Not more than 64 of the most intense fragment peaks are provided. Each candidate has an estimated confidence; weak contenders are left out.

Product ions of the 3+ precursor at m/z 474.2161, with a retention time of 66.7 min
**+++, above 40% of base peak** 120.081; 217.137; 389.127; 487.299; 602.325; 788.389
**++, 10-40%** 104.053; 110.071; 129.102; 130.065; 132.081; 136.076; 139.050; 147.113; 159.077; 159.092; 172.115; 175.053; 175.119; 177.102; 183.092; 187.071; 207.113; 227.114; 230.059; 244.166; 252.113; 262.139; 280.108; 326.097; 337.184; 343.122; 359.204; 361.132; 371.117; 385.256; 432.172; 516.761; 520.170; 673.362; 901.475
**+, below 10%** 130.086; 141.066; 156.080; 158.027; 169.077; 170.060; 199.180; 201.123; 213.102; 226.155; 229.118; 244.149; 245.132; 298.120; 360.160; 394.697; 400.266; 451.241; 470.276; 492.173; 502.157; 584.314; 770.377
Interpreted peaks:
147.113: y1
244.166: y2
400.266: y3
487.299: y4
244.149: y4²⁺
602.325: y5
673.362: y6
337.184: y6²⁺
788.389: y7
394.697: y7²⁺
901.475: y8
451.241: y8²⁺
516.761: y9²⁺
389.127: b2
520.170: b3
129.102: y1-H2O
130.086: y1-NH3
226.155: y2-H2O
470.276: y4-NH3
584.314: y5-H2O
770.377: y7-H2O
371.117: b2-H2O
502.157: b3-H2O
175.053: a1
361.132: a2
492.173: a3
159.077: int. DA-CO
187.071: int. DA
201.123: int. ID-CO
217.137: int. MI-CO
229.118: int. ID
245.132: int. MI
360.160: int. MID
104.053: Imm-M
159.092: Imm-W
Peptide: (ac)-C(cam)WMIDADSRPK
Estimated confidence: very high, 99%
Modifications: acetylation on the N-terminus and carbamidomethylation on C1
Molecular formula: C60H93N17O19S2
Theoretical neutral mass: 1419.6275 Da
Observed mass: 1419.626 Da

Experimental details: The origin of the sample is Homo sapiens. Sample conditions: material: cells; genotype: EGFR Y998A; extract: EGFR immunoprecipitate; method: AP-MS, Q Exactive. The protease used was trypsin. The spectra were recorded with HCD fragmentation.